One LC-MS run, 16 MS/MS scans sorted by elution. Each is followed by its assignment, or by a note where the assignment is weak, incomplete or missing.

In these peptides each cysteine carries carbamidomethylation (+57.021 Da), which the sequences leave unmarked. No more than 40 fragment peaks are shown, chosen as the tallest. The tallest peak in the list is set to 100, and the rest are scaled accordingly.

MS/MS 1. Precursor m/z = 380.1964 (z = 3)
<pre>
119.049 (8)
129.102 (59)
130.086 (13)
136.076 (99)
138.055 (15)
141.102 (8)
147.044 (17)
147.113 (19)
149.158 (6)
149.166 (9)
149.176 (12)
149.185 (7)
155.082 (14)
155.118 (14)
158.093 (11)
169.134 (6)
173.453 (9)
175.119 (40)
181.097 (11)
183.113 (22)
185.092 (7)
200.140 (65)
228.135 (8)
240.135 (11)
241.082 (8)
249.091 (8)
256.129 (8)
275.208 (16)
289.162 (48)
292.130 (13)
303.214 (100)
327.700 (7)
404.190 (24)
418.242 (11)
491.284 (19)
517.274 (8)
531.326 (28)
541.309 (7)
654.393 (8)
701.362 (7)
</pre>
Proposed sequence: YQENISEKK
Confidence: more likely than not
Next best: none
Assignments:
129.102 y1-H2O
130.086 y1-NH3
136.076 Y immonium
147.113 y1
275.208 y2
292.130 b2
491.284 y4

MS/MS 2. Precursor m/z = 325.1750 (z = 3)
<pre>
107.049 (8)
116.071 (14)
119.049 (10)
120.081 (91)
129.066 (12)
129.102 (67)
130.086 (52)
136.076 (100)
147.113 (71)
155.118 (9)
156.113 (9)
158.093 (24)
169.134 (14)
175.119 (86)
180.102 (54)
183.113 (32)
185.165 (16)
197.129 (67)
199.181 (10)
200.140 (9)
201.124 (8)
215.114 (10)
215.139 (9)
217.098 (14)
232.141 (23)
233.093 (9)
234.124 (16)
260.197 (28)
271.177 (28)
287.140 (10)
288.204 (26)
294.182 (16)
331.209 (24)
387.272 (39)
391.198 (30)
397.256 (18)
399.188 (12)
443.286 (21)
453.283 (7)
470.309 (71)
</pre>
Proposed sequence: no reliable match

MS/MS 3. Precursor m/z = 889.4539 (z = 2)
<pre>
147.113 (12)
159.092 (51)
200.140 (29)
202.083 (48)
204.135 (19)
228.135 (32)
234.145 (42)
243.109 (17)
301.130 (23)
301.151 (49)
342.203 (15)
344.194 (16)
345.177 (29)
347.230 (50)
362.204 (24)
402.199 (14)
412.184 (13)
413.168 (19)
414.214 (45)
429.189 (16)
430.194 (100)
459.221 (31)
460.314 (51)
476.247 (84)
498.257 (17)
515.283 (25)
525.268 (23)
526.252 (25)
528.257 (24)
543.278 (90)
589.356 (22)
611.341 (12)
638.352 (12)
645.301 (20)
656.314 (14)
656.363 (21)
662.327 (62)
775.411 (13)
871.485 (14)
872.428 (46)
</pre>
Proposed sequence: none found

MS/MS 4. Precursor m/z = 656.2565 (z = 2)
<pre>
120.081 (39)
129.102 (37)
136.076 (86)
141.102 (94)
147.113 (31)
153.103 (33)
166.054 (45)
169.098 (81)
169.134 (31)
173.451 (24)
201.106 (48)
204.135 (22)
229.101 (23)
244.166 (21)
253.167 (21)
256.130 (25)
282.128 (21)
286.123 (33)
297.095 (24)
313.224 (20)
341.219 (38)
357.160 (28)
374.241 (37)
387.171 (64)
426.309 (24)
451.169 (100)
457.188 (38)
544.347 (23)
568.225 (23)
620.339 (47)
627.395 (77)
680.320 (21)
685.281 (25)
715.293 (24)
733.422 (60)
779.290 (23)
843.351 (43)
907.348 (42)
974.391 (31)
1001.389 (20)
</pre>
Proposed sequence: no peptide assigned

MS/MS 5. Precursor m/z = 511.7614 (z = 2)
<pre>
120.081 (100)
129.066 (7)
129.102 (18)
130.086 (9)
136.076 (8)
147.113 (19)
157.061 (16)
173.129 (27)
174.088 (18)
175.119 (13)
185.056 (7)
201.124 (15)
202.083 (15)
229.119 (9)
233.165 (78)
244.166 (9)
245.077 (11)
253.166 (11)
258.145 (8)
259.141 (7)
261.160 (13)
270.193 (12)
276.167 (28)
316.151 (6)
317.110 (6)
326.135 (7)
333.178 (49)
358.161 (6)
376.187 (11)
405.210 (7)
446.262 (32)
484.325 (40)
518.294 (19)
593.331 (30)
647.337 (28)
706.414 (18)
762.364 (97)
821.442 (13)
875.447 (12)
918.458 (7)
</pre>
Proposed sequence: NSDLFIGEK
Confidence: almost certain
Next best: none
Assignments:
120.081 F immonium
129.102 y1-H2O
130.086 y1-NH3
147.113 y1
174.088 a2
185.056 b2-NH3
202.083 b2
258.145 y2-H2O
316.151 y3-NH3
317.110 b3
333.178 y3
376.187 int DLF
446.262 y4
593.331 y5
706.414 y6
821.442 y7

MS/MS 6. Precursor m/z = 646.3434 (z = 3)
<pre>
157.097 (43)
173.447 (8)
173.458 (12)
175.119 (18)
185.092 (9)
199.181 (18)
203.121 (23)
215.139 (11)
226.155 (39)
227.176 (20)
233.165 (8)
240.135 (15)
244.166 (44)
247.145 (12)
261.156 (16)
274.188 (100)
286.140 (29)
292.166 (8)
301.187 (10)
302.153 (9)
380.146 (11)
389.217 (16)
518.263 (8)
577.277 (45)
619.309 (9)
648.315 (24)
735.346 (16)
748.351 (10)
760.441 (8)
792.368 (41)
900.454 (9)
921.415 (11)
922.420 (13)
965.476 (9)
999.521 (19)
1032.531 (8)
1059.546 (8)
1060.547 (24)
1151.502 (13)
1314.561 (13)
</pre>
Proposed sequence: none found
Seems to contain ions of: GVELPKYETEGSAGMDVR/3 at m/z 646.65, with b2 157.097, y1 175.119, y2 274.188, b3 286.140, y3 389.217, y5 577.277, y6 648.315, y7 735.346, y8 792.368, y9 921.415, y11 1151.502, y12 1314.561

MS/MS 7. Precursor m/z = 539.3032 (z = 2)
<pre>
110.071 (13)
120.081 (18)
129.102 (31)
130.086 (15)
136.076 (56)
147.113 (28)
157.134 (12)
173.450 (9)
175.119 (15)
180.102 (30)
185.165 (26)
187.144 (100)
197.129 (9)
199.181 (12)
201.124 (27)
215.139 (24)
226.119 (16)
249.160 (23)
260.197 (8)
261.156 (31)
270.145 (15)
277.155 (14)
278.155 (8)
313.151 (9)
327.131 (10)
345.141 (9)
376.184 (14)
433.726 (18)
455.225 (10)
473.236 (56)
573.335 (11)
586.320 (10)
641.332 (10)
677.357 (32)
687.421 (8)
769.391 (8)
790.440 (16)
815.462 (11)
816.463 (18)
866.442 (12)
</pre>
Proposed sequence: SSLINSLTSR
Confidence: more likely than not
Next best: none
Assignments:
175.119 y1
270.145 b3-H2O
677.357 y6
790.440 y7

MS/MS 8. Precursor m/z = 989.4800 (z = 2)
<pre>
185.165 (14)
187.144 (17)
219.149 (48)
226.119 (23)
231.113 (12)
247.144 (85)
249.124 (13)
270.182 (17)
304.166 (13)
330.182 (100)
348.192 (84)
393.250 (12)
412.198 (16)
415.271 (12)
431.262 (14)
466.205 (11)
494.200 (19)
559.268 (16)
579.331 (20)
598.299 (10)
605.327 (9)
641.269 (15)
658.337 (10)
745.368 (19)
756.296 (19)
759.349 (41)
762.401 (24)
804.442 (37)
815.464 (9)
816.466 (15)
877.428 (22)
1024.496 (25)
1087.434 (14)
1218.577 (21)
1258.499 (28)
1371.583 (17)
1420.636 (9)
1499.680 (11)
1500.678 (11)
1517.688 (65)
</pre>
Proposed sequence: unidentified

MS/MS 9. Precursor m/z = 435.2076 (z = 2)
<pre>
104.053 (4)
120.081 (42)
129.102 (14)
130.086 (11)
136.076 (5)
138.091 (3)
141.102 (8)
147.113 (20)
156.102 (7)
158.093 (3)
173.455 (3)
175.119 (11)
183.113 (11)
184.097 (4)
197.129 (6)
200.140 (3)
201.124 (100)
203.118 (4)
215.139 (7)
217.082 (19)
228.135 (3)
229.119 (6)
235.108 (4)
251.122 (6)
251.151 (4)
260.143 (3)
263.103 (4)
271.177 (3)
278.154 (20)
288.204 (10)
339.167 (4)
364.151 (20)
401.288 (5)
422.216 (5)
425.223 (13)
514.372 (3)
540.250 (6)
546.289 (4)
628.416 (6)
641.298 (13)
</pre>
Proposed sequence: DLTDFMK
Confidence: highly likely
Next best: none
Assignments:
104.053 M immonium
120.081 F immonium
129.102 y1-H2O
130.086 y1-NH3
147.113 y1
197.129 int LT-H2O
201.124 a2
215.139 int LT
217.082 int TD
229.119 b2
235.108 int DF-CO
260.143 y2-H2O
263.103 int DF
278.154 y2
364.151 int TDF
425.223 y3
540.250 y4
641.298 y5

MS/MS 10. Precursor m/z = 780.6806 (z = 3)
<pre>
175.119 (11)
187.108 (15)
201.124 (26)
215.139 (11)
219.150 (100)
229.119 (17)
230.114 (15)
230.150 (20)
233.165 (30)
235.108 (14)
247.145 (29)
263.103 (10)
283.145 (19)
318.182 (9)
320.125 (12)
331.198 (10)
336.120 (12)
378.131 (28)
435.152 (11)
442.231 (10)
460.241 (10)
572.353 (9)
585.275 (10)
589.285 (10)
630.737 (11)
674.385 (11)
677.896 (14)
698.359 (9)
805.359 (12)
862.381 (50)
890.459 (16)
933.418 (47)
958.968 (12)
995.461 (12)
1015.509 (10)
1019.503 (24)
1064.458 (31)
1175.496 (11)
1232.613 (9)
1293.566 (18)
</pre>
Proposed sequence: not identified

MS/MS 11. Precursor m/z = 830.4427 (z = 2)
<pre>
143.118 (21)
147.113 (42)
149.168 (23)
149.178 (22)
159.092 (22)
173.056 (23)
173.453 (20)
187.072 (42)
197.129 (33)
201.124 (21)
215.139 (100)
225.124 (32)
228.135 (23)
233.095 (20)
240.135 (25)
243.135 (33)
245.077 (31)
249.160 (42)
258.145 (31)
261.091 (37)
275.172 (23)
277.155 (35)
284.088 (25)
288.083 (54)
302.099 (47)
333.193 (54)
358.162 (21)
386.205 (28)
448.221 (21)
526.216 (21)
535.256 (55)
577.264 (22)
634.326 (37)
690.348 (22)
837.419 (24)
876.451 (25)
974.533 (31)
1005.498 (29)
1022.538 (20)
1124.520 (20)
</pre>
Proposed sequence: not identified

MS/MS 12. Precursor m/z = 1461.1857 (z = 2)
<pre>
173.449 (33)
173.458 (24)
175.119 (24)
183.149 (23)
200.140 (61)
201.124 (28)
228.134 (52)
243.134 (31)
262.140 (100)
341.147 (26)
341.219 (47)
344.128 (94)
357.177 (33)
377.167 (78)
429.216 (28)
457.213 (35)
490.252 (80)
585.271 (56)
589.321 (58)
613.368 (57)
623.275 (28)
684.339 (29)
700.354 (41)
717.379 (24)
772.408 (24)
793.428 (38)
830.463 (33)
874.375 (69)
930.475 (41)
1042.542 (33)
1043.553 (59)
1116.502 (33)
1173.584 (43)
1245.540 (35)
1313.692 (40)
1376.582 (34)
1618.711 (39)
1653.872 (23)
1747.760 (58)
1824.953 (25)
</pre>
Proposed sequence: no confident match
Seems to contain ions of: MENLRDDIEEMIEEPMDIQVIDDK/2 at m/z 1460.67, with y2 262.140, y3 377.167, y4 490.252, y5 589.321, y6 717.379, y7 830.463, b7 874.375, b9 1116.502, y10 1173.584, b10 1245.540, b11 1376.582, b13 1618.711, b14 1747.760

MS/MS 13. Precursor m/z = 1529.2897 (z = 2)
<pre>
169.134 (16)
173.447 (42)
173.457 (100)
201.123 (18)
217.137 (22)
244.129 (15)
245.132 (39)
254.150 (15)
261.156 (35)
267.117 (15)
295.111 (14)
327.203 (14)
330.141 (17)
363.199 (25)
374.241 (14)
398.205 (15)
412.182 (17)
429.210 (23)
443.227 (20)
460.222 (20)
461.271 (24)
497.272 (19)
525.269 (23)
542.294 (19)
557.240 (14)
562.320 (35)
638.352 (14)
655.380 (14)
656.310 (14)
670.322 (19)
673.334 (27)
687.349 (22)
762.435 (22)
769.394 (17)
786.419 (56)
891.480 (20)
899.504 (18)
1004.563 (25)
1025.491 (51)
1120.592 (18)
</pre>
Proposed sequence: no peptide assigned
Seems to contain ions of: LMLSGANVLLFDNPSDHLDLESITSLNK/2 at m/z 1528.78, with b2 245.132, y2 261.156, y3 374.241, y4 461.271, y5 562.320, b7 687.349, y7 762.435, b8 786.419, y8 891.480, b9 899.504, y9 1004.563

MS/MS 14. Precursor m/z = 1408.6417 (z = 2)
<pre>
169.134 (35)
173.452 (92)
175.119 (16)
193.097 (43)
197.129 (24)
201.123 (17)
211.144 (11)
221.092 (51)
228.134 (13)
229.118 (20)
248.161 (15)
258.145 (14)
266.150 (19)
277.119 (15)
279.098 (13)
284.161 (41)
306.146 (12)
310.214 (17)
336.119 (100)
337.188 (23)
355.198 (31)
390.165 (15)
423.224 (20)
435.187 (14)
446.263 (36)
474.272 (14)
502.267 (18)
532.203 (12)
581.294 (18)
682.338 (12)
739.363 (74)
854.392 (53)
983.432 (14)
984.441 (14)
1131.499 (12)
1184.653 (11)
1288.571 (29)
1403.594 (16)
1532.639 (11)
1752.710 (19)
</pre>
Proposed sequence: unidentified

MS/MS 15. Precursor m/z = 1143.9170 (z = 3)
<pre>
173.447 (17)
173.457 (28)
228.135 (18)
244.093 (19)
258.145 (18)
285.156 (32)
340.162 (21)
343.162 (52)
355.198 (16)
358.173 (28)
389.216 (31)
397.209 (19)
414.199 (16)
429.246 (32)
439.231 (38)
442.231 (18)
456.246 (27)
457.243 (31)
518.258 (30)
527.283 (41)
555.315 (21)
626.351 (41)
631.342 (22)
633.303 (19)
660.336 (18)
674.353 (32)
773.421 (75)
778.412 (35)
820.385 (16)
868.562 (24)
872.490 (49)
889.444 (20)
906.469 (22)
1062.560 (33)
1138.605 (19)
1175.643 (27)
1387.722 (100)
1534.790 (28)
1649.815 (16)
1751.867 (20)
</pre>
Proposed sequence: none found

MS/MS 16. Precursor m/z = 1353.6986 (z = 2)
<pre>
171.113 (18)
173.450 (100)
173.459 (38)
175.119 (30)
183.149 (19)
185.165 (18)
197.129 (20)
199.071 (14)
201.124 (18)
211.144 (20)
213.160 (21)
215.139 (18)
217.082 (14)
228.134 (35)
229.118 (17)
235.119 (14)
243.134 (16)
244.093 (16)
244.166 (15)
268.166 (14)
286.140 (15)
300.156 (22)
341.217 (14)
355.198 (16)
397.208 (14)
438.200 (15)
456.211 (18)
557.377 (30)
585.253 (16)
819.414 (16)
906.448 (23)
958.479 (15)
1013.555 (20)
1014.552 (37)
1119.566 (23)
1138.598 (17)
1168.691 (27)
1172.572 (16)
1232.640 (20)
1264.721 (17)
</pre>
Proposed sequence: unidentified

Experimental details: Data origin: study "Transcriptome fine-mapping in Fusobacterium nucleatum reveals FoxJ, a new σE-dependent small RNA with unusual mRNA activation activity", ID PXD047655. Derived from Fusobacterium nucleatum subsp. nucleatum ATCC 23726. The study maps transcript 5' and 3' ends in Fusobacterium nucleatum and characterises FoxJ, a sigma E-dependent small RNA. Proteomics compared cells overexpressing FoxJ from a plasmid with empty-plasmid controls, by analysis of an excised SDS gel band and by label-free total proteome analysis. Conditions of this sample: strain: ATCC 23726; material: cells; genome: NZ_CP028109.1. enzyme=trypsin. Run on Orbitrap Fusion, fragmented with HCD.